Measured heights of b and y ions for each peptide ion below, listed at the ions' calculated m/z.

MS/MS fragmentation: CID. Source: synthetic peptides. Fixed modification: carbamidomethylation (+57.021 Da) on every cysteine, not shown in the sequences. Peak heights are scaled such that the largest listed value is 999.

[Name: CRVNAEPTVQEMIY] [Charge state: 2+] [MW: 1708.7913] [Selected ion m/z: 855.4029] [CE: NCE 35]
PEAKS
{295.165, 21} <y2>;
{317.139, 9} <b2>;
{414.195, 6} <b7 2+>;
{416.207, 15} <b3>;
{426.206, 27} <y3>;
{514.253, 10} <b9 2+>;
{530.250, 18} <b4>;
{555.248, 42} <y4>;
{578.282, 26} <b10 2+>;
{601.287, 68} <b5>;
{642.804, 286} <b11 2+>;
{683.307, 89} <y5>;
{708.324, 712} <b12 2+>;
{730.330, 426} <b6>;
{764.866, 999} <b13 2+>;
{775.388, 10} <y13 2+>;
{782.375, 38} <y6>;
{827.383, 42} <b7>;
{883.423, 3} <y7>;
{928.431, 43} <b8>;
{980.476, 236} <y8>;
{1027.499, 238} <b9>;
{1109.518, 31} <y9>;
{1155.557, 66} <b10>;
{1180.555, 7} <y10>;
{1284.600, 47} <b11>;
{1294.598, 7} <y11>;
{1393.667, 4} <y12>;
{1415.641, 65} <b12>;
{1528.725, 2} <b13>

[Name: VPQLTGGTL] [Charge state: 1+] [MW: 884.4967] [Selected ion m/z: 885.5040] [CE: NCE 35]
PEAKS
{290.171, 21} <y3>;
{325.187, 169} <b3>;
{347.193, 7} <y4>;
{438.271, 584} <b4>;
{448.240, 114} <y5>;
{539.319, 654} <b5>;
{561.324, 333} <y6>;
{596.340, 421} <b6>;
{653.362, 576} <b7>;
{689.383, 282} <y7>;
{754.409, 999} <b8>;
{786.436, 998} <y8>

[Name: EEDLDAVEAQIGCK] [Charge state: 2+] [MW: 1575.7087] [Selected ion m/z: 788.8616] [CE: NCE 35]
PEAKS
{259.092, 9} <b2>;
{307.143, 43} <y2>;
{364.165, 206} <y3>;
{374.119, 27} <b3>;
{403.197, 1} <y7 2+>;
{477.249, 192} <y4>;
{487.203, 25} <b4>;
{488.250, 7} <y9 2+>;
{545.763, 5} <y10 2+>;
{602.230, 70} <b5>;
{602.306, 70} <y11 2+>;
{605.308, 159} <y5>;
{673.268, 134} <b6>;
{676.345, 449} <y6>;
{724.340, 9} <y13 2+>;
{772.336, 280} <b7>;
{805.387, 999} <y7>;
{901.379, 144} <b8>;
{904.456, 449} <y8>;
{972.416, 97} <b9>;
{975.493, 322} <y9>;
{1090.520, 304} <y10>;
{1100.474, 97} <b10>;
{1203.604, 46} <y11>;
{1213.558, 157} <b11>;
{1270.580, 49} <b12>;
{1318.631, 59} <y12>;
{1430.610, 45} <b13>

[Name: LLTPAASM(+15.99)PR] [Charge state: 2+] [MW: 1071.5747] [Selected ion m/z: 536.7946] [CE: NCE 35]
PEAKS
{175.119, 10} <y1>;
{227.175, 181} <b2>;
{272.172, 49} <y2>;
{289.142, 3} <y5 2+>;
{324.660, 5} <y6 2+>;
{328.223, 458} <b3>;
{373.187, 838} <y7 2+>;
{419.207, 22} <y3>;
{423.711, 997} <y8 2+>;
{425.276, 9} <b4>;
{480.253, 15} <y9 2+>;
{496.313, 48} <b5>;
{506.239, 94} <y4>;
{567.350, 61} <b6>;
{577.276, 50} <y5>;
{648.313, 53} <y6>;
{654.382, 17} <b7>;
{745.366, 999} <y7>;
{801.417, 47} <b8>;
{846.414, 300} <y8>;
{898.470, 10} <b9>;
{959.498, 5} <y9>

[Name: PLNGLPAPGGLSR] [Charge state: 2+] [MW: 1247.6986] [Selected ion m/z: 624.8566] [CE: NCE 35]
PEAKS
{211.144, 16} <b2>;
{262.151, 7} <y2>;
{293.669, 3} <y6 2+>;
{325.187, 61} <b3>;
{329.188, 2} <y7 2+>;
{375.235, 3} <y3>;
{377.714, 3} <y8 2+>;
{382.208, 39} <b4>;
{432.257, 4} <y4>;
{434.256, 3} <y9 2+>;
{489.278, 4} <y5>;
{495.293, 304} <b5>;
{576.330, 9} <y12 2+>;
{586.331, 85} <y6>;
{592.345, 14} <b6>;
{657.368, 15} <y7>;
{663.382, 26} <b7>;
{754.421, 999} <y8>;
{760.435, 3} <b8>;
{817.457, 2} <b9>;
{867.505, 27} <y9>;
{874.478, 2} <b10>;
{924.526, 42} <y10>;
{987.562, 10} <b11>;
{1038.569, 64} <y11>;
{1074.594, 4} <b12>;
{1151.653, 3} <y12>

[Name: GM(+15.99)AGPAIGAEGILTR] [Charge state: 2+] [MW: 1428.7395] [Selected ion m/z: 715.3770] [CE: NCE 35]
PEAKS
{205.064, 6} <b2>;
{276.101, 47} <b3>;
{276.167, 47} <y2>;
{333.123, 49} <b4>;
{380.222, 1} <y7 2+>;
{389.251, 112} <y3>;
{408.732, 1} <y8 2+>;
{430.175, 5} <b5>;
{465.274, 3} <y9 2+>;
{500.793, 4} <y10 2+>;
{501.213, 76} <b6>;
{502.335, 37} <y4>;
{549.319, 78} <y11 2+>;
{559.356, 112} <y5>;
{613.349, 92} <y13 2+>;
{614.297, 418} <b7>;
{671.318, 28} <b8>;
{688.399, 84} <y6>;
{742.355, 28} <b9>;
{759.436, 89} <y7>;
{816.457, 999} <y8>;
{871.398, 48} <b10>;
{929.541, 269} <y9>;
{1000.579, 19} <y10>;
{1041.503, 78} <b12>;
{1097.631, 258} <y11>;
{1154.587, 139} <b13>;
{1154.653, 139} <y12>;
{1225.690, 68} <y13>;
{1255.635, 20} <b14>

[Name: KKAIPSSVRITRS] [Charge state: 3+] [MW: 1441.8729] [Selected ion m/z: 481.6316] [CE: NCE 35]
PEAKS
{182.103, 3} <y3 2+>;
{221.163, 2} <b4 2+>;
{257.197, 32} <b2>;
{262.151, 2} <y2>;
{313.205, 7} <b6 2+>;
{316.696, 2} <y5 2+>;
{328.234, 9} <b3>;
{363.199, 9} <y3>;
{366.230, 6} <y6 2+>;
{406.255, 17} <b8 2+>;
{409.746, 7} <y7 2+>;
{441.318, 47} <b4>;
{453.262, 73} <y8 2+>;
{476.283, 309} <y4>;
{501.788, 122} <y9 2+>;
{538.371, 14} <b5>;
{540.848, 16} <b10 2+>;
{558.330, 79} <y10 2+>;
{591.372, 7} <b11 2+>;
{593.849, 999} <y11 2+>;
{625.403, 4} <b6>;
{632.384, 5} <y5>;
{657.896, 611} <y12 2+>;
{712.435, 2} <b7>;
{818.484, 1} <y7>;
{905.516, 1} <y8>;
{1002.569, 1} <y9>;
{1080.689, 1} <b10>;
{1115.653, 1} <y10>

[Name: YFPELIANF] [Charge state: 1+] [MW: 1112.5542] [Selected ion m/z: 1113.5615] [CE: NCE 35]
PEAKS
{311.139, 1} <b2>;
{351.166, 10} <y3>;
{408.192, 4} <b3>;
{464.250, 21} <y4>;
{537.234, 46} <b4>;
{577.334, 60} <y5>;
{650.318, 248} <b5>;
{706.377, 5} <y6>;
{763.403, 837} <b6>;
{803.430, 999} <y7>;
{834.440, 620} <b7>;
{948.483, 259} <b8>;
{950.498, 17} <y8>

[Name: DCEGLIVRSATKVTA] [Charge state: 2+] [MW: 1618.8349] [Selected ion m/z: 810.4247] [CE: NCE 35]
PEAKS
{276.065, 26} <b2>;
{290.171, 16} <y3>;
{339.195, 2} <y7 2+>;
{405.107, 20} <b3>;
{417.246, 4} <y8 2+>;
{418.266, 30} <y4>;
{462.129, 39} <b4>;
{472.237, 12} <b8 2+>;
{515.753, 13} <b9 2+>;
{519.314, 34} <y5>;
{523.322, 10} <y10 2+>;
{575.213, 120} <b5>;
{590.351, 13} <y6>;
{601.795, 30} <b11 2+>;
{608.375, 107} <y12 2+>;
{665.843, 85} <b12 2+>;
{672.896, 57} <y13 2+>;
{677.383, 49} <y7>;
{688.297, 125} <b6>;
{715.377, 999} <b13 2+>;
{752.911, 529} <y14 2+>;
{765.901, 458} <b14 2+>;
{787.365, 87} <b7>;
{833.484, 87} <y8>;
{932.552, 161} <y9>;
{943.467, 101} <b8>;
{1030.499, 48} <b9>;
{1045.636, 115} <y10>;
{1101.536, 176} <b10>;
{1158.720, 33} <y11>;
{1202.583, 280} <b11>;
{1215.742, 62} <y12>;
{1330.678, 115} <b12>;
{1344.785, 15} <y13>;
{1429.747, 14} <b13>

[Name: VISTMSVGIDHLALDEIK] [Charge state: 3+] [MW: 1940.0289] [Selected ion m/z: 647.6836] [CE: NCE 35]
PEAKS
{213.160, 36} <b2>;
{260.197, 4} <y2>;
{300.192, 5} <b3>;
{389.239, 6} <y3>;
{401.239, 2} <b4>;
{469.769, 4} <y8 2+>;
{504.266, 2} <y4>;
{527.282, 3} <y9 2+>;
{532.280, 9} <b5>;
{583.824, 10} <y10 2+>;
{612.335, 22} <y11 2+>;
{617.350, 3} <y5>;
{619.312, 4} <b6>;
{627.332, 2} <b12 2+>;
{661.869, 11} <y12 2+>;
{662.850, 3} <b13 2+>;
{688.388, 4} <y6>;
{705.385, 63} <y13 2+>;
{718.380, 1} <b7>;
{770.906, 46} <y14 2+>;
{775.402, 1} <b8>;
{776.906, 3} <b15 2+>;
{801.472, 3} <y7>;
{821.429, 49} <y15 2+>;
{864.945, 999} <y16 2+>;
{888.486, 1} <b9>;
{897.969, 1} <b17 2+>;
{921.487, 30} <y17 2+>;
{938.531, 1} <y8>;
{1003.513, 1} <b10>;
{1053.557, 1} <y9>;
{1140.572, 1} <b11>;
{1223.663, 2} <y11>;
{1322.731, 1} <y12>;
{1324.693, 1} <b13>

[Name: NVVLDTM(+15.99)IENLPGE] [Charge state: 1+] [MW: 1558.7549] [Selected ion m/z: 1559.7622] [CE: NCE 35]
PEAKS
{541.298, 1} <b5>;
{642.346, 3} <b6>;
{658.304, 1} <y6>;
{771.388, 8} <y7>;
{789.381, 12} <b7>;
{902.465, 31} <b8>;
{918.424, 5} <y8>;
{1019.471, 4} <y9>;
{1031.508, 30} <b9>;
{1134.498, 2} <y10>;
{1145.551, 65} <b10>;
{1247.582, 4} <y11>;
{1258.635, 999} <b11>;
{1346.651, 4} <y12>;
{1355.688, 10} <b12>;
{1412.709, 21} <b13>;
{1445.719, 2} <y13>

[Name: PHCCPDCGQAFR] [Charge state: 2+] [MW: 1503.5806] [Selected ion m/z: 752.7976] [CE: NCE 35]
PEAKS
{235.119, 380} <b2>;
{322.187, 44} <y2>;
{384.134, 33} <b6 2+>;
{393.224, 51} <y3>;
{395.150, 141} <b3>;
{427.185, 8} <y7 2+>;
{464.149, 79} <b7 2+>;
{492.660, 27} <b8 2+>;
{521.283, 23} <y4>;
{555.180, 257} <b4>;
{578.305, 95} <y5>;
{592.208, 24} <b10 2+>;
{635.742, 65} <y10 2+>;
{652.233, 40} <b5>;
{704.271, 841} <y11 2+>;
{738.335, 824} <y6>;
{767.260, 346} <b6>;
{853.362, 93} <y7>;
{927.291, 19} <b7>;
{950.415, 890} <y8>;
{984.312, 19} <b8>;
{1110.446, 618} <y9>;
{1112.371, 78} <b9>;
{1183.408, 62} <b10>;
{1270.476, 999} <y10>;
{1330.476, 99} <b11>;
{1407.535, 11} <y11>